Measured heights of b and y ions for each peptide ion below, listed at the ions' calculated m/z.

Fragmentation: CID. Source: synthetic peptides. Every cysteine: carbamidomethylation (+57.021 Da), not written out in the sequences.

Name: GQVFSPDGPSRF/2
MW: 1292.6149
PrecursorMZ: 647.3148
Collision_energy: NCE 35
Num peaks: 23
186.087 5 b2
285.156 27 b3
322.187 3 y2
388.190 2 y7++
432.224 25 b4
505.241 5 y9++
506.272 12 y4
519.256 41 b5
554.775 43 y10++
563.294 29 y5
564.775 58 b11++
616.309 15 b6
618.804 5 y11++
678.321 4 y6
731.336 14 b7
775.373 100 y7
788.357 5 b8
862.405 73 y8
885.410 1 b9
972.442 3 b10
1009.474 80 y9
1108.542 29 y10
1128.543 1 b11

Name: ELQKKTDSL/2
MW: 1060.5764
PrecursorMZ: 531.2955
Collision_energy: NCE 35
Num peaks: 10
219.134 38 y2
410.232 25 y7++
422.232 38 b7++
465.748 100 b8++
466.774 62 y8++
499.287 25 b4
563.304 50 y5
691.398 62 y6
819.457 25 y7
843.457 25 b7

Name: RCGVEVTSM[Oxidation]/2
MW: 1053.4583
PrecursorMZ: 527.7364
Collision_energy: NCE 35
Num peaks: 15
166.053 27 y1
237.118 2 b4++
253.085 43 y2
317.139 2 b2
354.133 60 y3
401.697 1 b7++
445.213 3 b8++
453.201 17 y4
473.229 19 b4
582.244 12 y5
602.271 22 b5
701.340 100 b6
738.334 2 y7
802.388 68 b7
889.420 54 b8

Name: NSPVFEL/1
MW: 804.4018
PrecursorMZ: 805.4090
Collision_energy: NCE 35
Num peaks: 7
299.135 1 b3
398.203 8 b4
408.213 4 y3
545.272 22 b5
604.334 100 y5
674.314 49 b6
691.366 5 y6

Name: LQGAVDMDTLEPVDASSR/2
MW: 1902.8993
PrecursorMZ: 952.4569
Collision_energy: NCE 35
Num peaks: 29
349.183 2 y3
370.208 1 b4
420.220 8 y4
469.277 3 b5
535.247 6 y5
584.304 4 b6
634.315 1 y6
715.344 4 b7
718.322 1 y13++
731.368 100 y7
767.856 1 y14++
803.375 5 y15++
830.371 7 b8
831.886 6 y16++
860.411 45 y8
895.915 2 y17++
931.419 6 b9
973.495 12 y9
1044.503 12 b10
1074.543 16 y10
1173.546 29 b11
1189.570 18 y11
1320.610 11 y12
1369.667 3 b13
1435.637 20 y13
1484.694 3 b14
1534.705 6 y14
1555.731 2 b15
1662.764 5 y16

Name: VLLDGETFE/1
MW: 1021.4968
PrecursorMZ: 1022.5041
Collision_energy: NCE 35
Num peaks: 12
295.129 2 y2
396.177 5 y3
441.271 9 b4
498.292 8 b5
525.219 3 y4
582.241 18 y5
627.335 38 b6
697.268 17 y6
728.383 52 b7
810.352 49 y7
875.451 100 b8
923.436 4 y8

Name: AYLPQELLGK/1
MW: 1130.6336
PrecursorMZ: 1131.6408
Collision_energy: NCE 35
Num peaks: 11
430.302 8 y4
559.345 7 y5
573.303 2 b5
687.404 2 y6
702.346 12 b6
784.456 100 y7
815.430 29 b7
897.540 23 y8
928.514 25 b8
985.535 13 b9
1060.604 2 y9

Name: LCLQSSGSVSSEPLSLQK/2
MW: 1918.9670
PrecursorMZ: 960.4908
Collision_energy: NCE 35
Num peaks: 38
274.122 2 b2
275.171 1 y2
387.206 4 b3
388.255 7 y3
475.287 16 y4
515.265 7 b4
544.303 2 y10++
588.372 2 y5
602.297 5 b5
616.330 1 y12++
659.846 2 y13++
685.424 100 y6
689.329 4 b6
703.362 1 y14++
746.350 4 b7
767.391 3 y15++
814.467 23 y7
823.933 12 y16++
833.382 6 b8
901.499 28 y8
903.949 5 y17++
932.451 26 b9
988.531 98 y9
1019.483 8 b10
1087.599 23 y10
1106.515 3 b11
1174.631 16 y11
1231.653 38 y12
1235.557 27 b12
1318.685 28 y13
1332.610 1 b13
1405.717 36 y14
1445.694 10 b14
1532.726 5 b15
1533.776 11 y15
1645.810 7 b16
1646.859 9 y16
1773.869 4 b17

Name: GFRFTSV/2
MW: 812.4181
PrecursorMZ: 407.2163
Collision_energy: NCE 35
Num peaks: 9
118.086 9 y1
205.118 57 y2
306.166 5 y3
348.677 27 b6++
361.198 16 b3
453.234 9 y4
508.267 10 b4
609.336 100 y5
696.346 95 b6

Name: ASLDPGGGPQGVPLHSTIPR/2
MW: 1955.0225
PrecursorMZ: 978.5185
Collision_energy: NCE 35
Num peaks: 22
486.303 1 y4
573.336 3 y5
651.370 2 y12++
655.305 1 b8
708.391 1 y14++
710.394 4 y6
785.428 100 y16++
786.394 7 b17++
842.936 4 b18++
880.416 2 b10
920.531 38 y8
937.437 2 b11
1019.600 3 y9
1036.506 13 b12
1076.621 4 y10
1246.643 1 b14
1301.732 4 y12
1358.754 2 y13
1383.702 3 b15
1470.734 1 b16
1569.850 2 y16
1684.865 3 b18

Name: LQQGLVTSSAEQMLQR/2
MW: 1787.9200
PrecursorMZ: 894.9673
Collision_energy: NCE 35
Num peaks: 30
303.178 5 y2
370.208 4 b3
416.262 11 y3
427.230 3 b4
481.740 4 y8++
540.314 15 b5
547.302 19 y4
625.314 1 y11++
639.382 17 b6
675.361 19 y5
681.856 3 y12++
740.430 13 b7
774.396 27 y14++
804.403 24 y6
827.462 14 b8
875.440 20 y7
914.494 8 b9
962.472 30 y8
985.531 10 b10
1049.504 47 y9
1114.574 8 b11
1150.552 100 y10
1242.632 12 b12
1249.620 60 y11
1362.705 5 y12
1373.673 12 b13
1419.726 18 y13
1486.757 13 b14
1547.785 10 y14
1614.816 11 b15

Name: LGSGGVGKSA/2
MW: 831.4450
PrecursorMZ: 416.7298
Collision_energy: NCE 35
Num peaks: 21
171.113 41 b2
177.087 35 y2
258.145 20 b3
259.650 3 y6++
288.161 2 y7++
305.182 8 y3
315.166 12 b4
328.690 3 b8++
331.677 32 y8++
360.188 6 y9++
362.203 100 y4
372.188 38 b5
461.272 26 y5
471.256 34 b6
518.293 41 y6
528.278 3 b7
575.315 38 y7
656.373 58 b8
662.347 84 y8
719.368 40 y9
743.405 17 b9